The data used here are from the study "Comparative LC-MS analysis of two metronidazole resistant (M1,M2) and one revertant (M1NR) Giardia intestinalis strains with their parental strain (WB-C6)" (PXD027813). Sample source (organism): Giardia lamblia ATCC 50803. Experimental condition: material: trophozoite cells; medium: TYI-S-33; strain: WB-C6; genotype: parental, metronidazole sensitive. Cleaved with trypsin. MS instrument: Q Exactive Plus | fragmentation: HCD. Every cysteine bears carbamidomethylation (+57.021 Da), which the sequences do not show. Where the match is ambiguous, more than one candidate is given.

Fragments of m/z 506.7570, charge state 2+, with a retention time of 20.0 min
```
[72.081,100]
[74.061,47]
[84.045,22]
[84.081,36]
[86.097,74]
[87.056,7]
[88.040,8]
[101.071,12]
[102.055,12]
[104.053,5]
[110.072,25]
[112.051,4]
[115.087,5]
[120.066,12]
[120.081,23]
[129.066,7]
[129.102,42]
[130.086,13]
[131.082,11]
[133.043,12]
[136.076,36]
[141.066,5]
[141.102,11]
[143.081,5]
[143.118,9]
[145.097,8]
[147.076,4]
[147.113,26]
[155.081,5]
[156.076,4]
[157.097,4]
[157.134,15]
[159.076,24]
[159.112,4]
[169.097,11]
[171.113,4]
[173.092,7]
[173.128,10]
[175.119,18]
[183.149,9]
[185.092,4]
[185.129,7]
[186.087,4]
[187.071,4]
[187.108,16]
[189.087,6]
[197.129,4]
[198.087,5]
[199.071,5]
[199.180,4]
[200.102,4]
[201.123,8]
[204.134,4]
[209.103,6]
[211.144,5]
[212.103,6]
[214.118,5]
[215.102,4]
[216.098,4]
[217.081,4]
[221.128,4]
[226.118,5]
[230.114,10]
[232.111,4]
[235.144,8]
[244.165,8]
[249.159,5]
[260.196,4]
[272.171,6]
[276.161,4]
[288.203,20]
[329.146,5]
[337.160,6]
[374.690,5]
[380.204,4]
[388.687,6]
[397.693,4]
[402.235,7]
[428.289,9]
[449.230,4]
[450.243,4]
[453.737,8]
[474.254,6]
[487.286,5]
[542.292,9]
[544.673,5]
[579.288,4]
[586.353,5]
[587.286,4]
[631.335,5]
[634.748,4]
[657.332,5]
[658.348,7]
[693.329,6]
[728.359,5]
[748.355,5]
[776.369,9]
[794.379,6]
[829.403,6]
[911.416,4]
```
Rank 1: AHQIENTVT
Probability: 80%
Precursor neutral mass: 1011.499 Da
Fragment matches: 72.081 immonium V; 74.061 immonium T; 84.045 immonium E-H2O; 86.097 immonium L/I; 87.056 immonium N; 101.071 immonium Q; 102.055 y1-H2O; 110.072 immonium H; 120.066 y1; 201.123 y2-H2O; 209.103 b2; 337.160 b3; 388.687 b7-H2O 2+; 397.693 b7 2+; 450.243 b4; 579.288 b5; 693.329 b6; 776.369 b7-H2O; 794.379 b7